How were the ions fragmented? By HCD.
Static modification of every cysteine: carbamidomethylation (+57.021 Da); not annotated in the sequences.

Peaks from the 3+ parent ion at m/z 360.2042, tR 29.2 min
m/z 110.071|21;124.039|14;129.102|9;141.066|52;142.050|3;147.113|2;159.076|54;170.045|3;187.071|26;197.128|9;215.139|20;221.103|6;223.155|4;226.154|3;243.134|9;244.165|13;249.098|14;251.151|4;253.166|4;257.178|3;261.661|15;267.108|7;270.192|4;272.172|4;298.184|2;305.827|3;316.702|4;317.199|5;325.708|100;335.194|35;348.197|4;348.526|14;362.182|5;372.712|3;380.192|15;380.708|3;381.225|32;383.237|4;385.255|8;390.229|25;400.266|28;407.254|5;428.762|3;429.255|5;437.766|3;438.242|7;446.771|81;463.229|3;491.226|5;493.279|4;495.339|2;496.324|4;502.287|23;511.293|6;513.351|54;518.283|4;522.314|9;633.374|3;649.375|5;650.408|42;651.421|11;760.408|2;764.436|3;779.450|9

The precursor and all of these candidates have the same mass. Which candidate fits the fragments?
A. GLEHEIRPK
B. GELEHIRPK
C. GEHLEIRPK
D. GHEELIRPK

Choice B (GELEHIRPK).

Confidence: 99%
Explained peaks: 147.113 -> y(1)+ | 244.165 -> y(2)+ | 400.266 -> y(3)+ | 513.351 -> y(4)+ | 257.178 -> y(4)++ | 650.408 -> y(5)+ | 325.708 -> y(5)++ | 779.450 -> y(6)+ | 390.229 -> y(6)++ | 446.771 -> y(7)++ | 298.184 -> y(7)+++ | 511.293 -> y(8)++ | 187.071 -> b(2)+ | 129.102 -> y(1)-H2O+ | 226.154 -> y(2)-H2O+ | 383.237 -> y(3)-NH3+ | 495.339 -> y(4)-H2O+ | 496.324 -> y(4)-NH3+ | 381.225 -> y(6)-H2O++ | 437.766 -> y(7)-H2O++ | 502.287 -> y(8)-H2O++ | 159.076 -> a(2)+ | 215.139 -> int. EL-CO | 223.155 -> int. HI-CO | 243.134 -> int. EL | 249.098 -> int. EH-H2O | 251.151 -> int. HI | 267.108 -> int. EH | 270.192 -> int. IR | 362.182 -> int. LEH-H2O | 380.192 -> int. LEH | 407.254 -> int. HIR | 493.279 -> int. LEHI | 110.071 -> Imm-H